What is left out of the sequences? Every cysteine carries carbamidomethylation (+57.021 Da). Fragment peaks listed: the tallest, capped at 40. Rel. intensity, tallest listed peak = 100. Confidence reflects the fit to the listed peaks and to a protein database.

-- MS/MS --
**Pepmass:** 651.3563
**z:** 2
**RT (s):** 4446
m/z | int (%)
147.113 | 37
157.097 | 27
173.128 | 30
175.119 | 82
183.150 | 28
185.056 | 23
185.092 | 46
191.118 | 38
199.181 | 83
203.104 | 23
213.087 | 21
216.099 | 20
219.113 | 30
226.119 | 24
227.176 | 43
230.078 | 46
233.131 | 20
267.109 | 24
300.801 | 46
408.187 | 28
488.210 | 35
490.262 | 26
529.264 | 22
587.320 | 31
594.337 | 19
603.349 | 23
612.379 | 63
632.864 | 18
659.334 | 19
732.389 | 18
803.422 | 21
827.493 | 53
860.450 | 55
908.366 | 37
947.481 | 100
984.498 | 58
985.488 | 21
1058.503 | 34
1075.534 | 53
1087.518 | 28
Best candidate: LLQSGAELSVER
Assignment confidence: 0.99
Modifications: none
Mass error: -0.5 ppm
Explained intensity: 40%
Bond coverage: 8 of 11
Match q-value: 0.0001
Neutral mass: 1300.698 Da
Residues the ladder does not order: S9-E11
Peak identities: 175.119 [y1], 199.181 [a2], 216.099 [int. SGA], 227.176 [b2], 490.262 [y4], 529.264 [y10-H2O++], 603.349 [y5], 732.389 [y6], 803.422 [y7], 860.450 [y8], 947.481 [y9], 1058.503 [y10-NH3], 1075.534 [y10]

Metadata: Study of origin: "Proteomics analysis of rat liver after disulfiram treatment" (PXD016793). Sample species: Rattus norvegicus. Conditions of this sample: strain: Sprague-Dawley; material: liver; treatment: disulfiram; dose: 100 mg/kg body weight; medium: standard diet; time: 12 weeks. enzyme=trypsin. Acquisition: HCD on Q Exactive.